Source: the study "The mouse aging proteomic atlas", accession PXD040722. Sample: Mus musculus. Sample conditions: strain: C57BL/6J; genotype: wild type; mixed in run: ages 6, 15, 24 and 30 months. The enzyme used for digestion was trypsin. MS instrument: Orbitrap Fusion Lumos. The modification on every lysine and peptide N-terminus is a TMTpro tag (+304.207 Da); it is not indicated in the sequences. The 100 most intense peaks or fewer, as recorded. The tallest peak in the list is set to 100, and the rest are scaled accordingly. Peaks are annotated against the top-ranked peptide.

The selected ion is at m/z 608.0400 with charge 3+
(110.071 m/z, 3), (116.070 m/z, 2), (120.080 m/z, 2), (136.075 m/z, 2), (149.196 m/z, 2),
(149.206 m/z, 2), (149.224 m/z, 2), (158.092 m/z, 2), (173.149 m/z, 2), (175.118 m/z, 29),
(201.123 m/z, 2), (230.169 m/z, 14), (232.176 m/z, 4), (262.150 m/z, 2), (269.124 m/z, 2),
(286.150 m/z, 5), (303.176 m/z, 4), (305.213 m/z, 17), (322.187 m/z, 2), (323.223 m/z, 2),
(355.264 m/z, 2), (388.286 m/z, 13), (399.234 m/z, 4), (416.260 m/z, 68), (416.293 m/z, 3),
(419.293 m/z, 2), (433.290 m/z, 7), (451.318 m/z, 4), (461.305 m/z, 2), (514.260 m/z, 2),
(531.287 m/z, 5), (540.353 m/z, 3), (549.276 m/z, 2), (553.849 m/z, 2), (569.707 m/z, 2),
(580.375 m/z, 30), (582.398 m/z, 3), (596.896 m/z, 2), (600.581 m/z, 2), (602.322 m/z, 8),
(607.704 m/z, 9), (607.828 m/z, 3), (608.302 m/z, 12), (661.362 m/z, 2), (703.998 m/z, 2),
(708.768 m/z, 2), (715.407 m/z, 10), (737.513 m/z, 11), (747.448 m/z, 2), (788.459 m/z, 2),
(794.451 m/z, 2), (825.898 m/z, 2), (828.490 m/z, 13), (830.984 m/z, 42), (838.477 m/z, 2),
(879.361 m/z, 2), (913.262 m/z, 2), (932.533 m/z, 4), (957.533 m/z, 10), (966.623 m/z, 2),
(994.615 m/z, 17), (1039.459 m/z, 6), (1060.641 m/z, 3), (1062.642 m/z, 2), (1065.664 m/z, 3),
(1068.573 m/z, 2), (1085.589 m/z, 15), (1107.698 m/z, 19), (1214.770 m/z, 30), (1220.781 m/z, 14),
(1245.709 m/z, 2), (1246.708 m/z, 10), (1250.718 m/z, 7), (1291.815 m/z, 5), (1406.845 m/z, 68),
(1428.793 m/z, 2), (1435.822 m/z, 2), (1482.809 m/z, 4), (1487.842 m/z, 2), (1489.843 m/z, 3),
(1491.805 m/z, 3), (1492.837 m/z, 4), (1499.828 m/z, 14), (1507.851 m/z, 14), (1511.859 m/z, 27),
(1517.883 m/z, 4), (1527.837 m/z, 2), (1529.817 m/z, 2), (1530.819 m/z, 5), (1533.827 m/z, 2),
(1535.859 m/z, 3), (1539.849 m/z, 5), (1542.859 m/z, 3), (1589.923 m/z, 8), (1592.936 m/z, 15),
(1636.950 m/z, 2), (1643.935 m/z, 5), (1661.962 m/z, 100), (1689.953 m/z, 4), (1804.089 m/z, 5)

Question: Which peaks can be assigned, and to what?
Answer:
ion	m/z
y1	175.118
y2	303.176
y3	416.260
y4	531.287
y5	602.322
y6	715.407
y7	828.490
y8	957.533
y9	1085.589
b1	737.513
b2 2+	433.290
b3	994.615
b4	1107.698
b5	1220.781
b6	1291.815
b7	1406.845
y1-NH3	158.092
y2-NH3	286.150
y3-NH3	399.234
y4-NH3	514.260
y9-NH3	1068.573
a3	966.623
whole tag	305.213

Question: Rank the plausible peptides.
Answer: KQELLADIQR
Probability: 0.99